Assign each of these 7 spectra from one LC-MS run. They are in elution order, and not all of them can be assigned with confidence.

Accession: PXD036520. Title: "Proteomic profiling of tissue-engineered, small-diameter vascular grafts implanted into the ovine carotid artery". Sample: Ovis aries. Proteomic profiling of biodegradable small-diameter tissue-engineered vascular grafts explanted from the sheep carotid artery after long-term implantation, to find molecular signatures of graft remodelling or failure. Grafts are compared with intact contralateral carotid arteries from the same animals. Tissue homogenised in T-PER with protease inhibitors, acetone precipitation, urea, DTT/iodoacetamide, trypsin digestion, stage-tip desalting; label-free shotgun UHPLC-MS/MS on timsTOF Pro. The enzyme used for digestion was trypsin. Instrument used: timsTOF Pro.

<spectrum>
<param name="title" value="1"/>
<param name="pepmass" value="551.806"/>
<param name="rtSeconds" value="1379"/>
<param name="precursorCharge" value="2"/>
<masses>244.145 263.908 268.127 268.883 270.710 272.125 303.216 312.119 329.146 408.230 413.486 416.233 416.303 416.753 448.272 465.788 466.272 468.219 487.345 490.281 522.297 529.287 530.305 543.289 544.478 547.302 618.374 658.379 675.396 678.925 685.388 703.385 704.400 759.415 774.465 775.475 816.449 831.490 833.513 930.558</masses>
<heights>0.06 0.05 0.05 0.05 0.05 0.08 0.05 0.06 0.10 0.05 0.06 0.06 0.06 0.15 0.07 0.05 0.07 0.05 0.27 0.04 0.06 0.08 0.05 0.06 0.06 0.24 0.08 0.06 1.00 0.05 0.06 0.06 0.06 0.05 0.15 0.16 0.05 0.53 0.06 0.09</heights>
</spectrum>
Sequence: (+43.01)-EVGVGMALRK, probability 90%
Intensity explained: 51%
Matched peaks: 272.125 b2, 303.216 y2, 329.146 b3, 416.303 y3, 465.788 y9²⁺, 543.289 parent-NH3²⁺, 618.374 y5, 658.379 y6-NH3, 675.396 y6, 774.465 y7, 831.490 y8, 930.558 y9

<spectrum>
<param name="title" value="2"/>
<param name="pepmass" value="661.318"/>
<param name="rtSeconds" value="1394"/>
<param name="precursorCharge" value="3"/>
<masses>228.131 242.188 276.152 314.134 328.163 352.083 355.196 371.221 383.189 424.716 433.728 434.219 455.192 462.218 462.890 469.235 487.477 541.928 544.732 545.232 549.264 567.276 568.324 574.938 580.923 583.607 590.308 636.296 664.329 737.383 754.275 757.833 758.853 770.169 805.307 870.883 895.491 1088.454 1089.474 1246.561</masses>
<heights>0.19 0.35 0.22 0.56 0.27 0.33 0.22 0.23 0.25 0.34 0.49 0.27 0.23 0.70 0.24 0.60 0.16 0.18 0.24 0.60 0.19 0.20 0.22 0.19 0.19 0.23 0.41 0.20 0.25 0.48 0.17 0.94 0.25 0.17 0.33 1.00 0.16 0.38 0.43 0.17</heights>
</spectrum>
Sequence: LKPEPDTLC(+47.98)AEFKADEK, probability 90%
Intensity explained: 52%
Matched peaks: 242.188 b2, 276.152 y2, 314.134 int PDT, 352.083 int C(+47.98)AE, 355.196 int KPE, 424.716 y7-H2O²⁺, 462.218 y4, 469.235 y8²⁺, 544.732 y9²⁺, 580.923 y15³⁺, 590.308 y5, 737.383 y6, 757.833 y13²⁺, 870.883 y15²⁺, 1088.454 y9

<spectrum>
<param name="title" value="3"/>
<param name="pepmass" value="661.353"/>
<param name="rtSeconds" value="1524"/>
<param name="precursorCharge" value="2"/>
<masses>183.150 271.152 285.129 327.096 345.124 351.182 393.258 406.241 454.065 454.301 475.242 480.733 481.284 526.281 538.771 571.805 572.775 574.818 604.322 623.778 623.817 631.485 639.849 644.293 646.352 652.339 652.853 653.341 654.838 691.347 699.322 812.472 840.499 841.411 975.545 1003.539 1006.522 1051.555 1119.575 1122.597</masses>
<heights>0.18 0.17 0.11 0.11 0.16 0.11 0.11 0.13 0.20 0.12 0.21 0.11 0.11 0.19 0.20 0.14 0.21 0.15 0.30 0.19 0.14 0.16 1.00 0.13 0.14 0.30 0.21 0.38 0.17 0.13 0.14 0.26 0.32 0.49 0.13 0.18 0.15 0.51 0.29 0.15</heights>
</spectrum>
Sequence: (+43.01)-ARPIPYVYGSR, probability 35% / anything else, probability 65%
Matched peaks: 271.152 b2, 351.182 b3-NH3, 481.284 b4, 526.281 y9²⁺, 604.322 y10²⁺, 652.339 parent-H2O²⁺, 652.853 parent-NH3²⁺, 841.411 y7, 975.545 a8, 1003.539 b8, 1051.555 y9

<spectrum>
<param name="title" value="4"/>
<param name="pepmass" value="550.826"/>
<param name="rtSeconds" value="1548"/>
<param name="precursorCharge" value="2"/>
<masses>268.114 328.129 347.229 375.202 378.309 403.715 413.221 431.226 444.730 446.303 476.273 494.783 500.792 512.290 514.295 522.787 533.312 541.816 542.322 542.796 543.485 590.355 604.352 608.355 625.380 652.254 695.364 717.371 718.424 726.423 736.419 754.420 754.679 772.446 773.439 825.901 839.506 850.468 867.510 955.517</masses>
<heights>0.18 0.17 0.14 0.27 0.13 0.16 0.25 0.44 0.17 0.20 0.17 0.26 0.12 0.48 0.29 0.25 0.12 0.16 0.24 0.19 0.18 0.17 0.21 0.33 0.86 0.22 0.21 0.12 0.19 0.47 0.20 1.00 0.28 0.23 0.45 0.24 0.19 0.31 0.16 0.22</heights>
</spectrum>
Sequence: (+43.01)-ARLQLELSK, probability 65% / anything else, probability 35%
Matched peaks: 347.229 y3, 476.273 y4, 512.290 b4, 541.816 parent-H2O²⁺, 608.355 b5-NH3, 625.380 b5, 726.423 a6, 736.419 b6-H2O, 754.420 b6, 839.506 a7, 850.468 b7-NH3, 867.510 b7

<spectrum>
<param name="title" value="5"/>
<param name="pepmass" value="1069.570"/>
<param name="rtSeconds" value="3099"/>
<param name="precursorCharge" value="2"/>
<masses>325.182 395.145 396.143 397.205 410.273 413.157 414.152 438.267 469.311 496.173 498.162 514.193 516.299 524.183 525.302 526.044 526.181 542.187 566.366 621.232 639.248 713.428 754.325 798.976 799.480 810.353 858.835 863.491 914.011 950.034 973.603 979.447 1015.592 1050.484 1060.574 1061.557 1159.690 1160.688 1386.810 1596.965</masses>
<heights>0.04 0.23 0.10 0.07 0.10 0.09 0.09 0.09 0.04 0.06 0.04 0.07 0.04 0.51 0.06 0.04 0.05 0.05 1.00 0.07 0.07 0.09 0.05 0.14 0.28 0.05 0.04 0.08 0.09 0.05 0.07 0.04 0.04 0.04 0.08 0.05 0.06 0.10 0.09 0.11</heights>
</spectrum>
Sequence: C(+39.99)PATEPLGGLSVFIFPPKPK, probability 70% / anything else, probability 30%
Matched peaks: 395.145 b4-H2O, 397.205 int EPLG, 413.157 b4, 438.267 int PLGGL, 469.311 y4, 514.193 a5, 524.183 b5-H2O, 525.302 int PLGGLS, 542.187 b5, 566.366 y5, 621.232 b6-H2O, 639.248 b6, 713.428 y6, 798.976 y15²⁺, 863.491 y16²⁺, 914.011 y17²⁺, 973.603 y8, 979.447 b10, 1060.574 parent-H2O²⁺, 1159.690 y10, 1386.810 y13, 1596.965 y15

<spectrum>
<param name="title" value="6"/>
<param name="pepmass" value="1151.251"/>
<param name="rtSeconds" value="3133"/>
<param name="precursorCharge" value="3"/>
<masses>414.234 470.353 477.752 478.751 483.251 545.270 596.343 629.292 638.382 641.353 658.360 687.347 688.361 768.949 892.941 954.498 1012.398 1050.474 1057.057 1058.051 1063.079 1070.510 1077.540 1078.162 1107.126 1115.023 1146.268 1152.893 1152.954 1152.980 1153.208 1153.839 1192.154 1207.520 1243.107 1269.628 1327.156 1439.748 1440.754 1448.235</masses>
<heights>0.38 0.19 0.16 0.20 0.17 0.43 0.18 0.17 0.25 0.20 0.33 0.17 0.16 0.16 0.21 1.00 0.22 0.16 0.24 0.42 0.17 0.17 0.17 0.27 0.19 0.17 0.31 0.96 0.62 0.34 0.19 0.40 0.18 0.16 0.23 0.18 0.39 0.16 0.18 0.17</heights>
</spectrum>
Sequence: (+43.01)-ATVVC(+57.02)LINDFYPGSVNVVWKADGSTINQNVK, probability 35% / anything else, probability 65%
Matched peaks: 414.234 b4, 687.347 b6, 1057.057 y20²⁺, 1269.628 y23²⁺, 1439.748 y26²⁺

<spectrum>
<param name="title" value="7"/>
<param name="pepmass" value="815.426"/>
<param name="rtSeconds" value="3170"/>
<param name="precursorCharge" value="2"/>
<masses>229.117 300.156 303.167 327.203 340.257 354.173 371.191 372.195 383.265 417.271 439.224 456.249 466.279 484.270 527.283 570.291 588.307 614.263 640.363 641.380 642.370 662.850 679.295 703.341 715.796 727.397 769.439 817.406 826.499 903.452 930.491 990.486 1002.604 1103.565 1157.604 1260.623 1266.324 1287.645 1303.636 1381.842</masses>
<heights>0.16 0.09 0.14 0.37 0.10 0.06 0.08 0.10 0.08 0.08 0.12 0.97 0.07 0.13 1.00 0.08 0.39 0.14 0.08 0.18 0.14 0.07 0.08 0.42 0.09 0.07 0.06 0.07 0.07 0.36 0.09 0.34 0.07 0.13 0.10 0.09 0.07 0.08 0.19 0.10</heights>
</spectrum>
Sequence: (+43.01)-LAVEALSSLDGDLAGR, probability 40% / anything else, probability 60%
Matched peaks: 229.117 int VE, 300.156 int AVE, 327.203 b3, 371.191 int AVEA, 456.249 b4, 527.283 b5, 570.291 y6-H2O, 588.307 y6, 640.363 b6, 703.341 y7, 727.397 b7, 903.452 y9, 990.486 y10, 1103.565 y11, 1303.636 y13